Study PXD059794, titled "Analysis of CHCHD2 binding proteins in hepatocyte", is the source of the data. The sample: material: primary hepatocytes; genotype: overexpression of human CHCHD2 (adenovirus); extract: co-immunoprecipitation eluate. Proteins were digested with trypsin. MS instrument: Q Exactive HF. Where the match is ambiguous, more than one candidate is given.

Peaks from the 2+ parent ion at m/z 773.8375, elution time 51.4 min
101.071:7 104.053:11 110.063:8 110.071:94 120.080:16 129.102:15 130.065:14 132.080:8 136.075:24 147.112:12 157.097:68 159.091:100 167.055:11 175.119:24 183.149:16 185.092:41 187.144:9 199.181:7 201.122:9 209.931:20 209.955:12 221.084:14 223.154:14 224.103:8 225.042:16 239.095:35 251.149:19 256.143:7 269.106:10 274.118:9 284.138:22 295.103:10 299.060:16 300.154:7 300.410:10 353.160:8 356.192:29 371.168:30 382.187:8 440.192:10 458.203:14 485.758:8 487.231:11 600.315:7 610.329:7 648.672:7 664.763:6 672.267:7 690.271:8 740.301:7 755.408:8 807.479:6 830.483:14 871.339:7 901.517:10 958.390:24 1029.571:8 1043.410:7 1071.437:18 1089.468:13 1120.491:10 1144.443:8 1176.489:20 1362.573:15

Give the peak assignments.
mz,ion
104.053,imm M
110.071,imm H
157.097,a(2)
159.091,imm W
185.092,b(2)
201.122,y(2)-H2O
223.154,internal HI-CO
251.149,internal HI
256.143,internal PW-CO
269.106,internal MH
274.118,internal WS
284.138,internal PW
353.160,b(3)-H2O
356.192,y(3)
371.168,b(3)
382.187,internal LMH
440.192,b(4)-H2O
458.203,b(4)
487.231,y(4)
600.315,y(5)
664.763,b(11)^2+
1043.410,b(9)-NH3
1089.468,y(9)
1176.489,y(10)
1362.573,y(11)

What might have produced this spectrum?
{"SPWSMDENLMHIS": "99%"}

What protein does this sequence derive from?
Argininosuccinate synthase (Ass1, P16460), residues 177 to 189.

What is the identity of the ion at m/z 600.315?
The peak at m/z 600.315 belongs to y(5), i.e. the last 5 residues (LMHIS), charge 1+.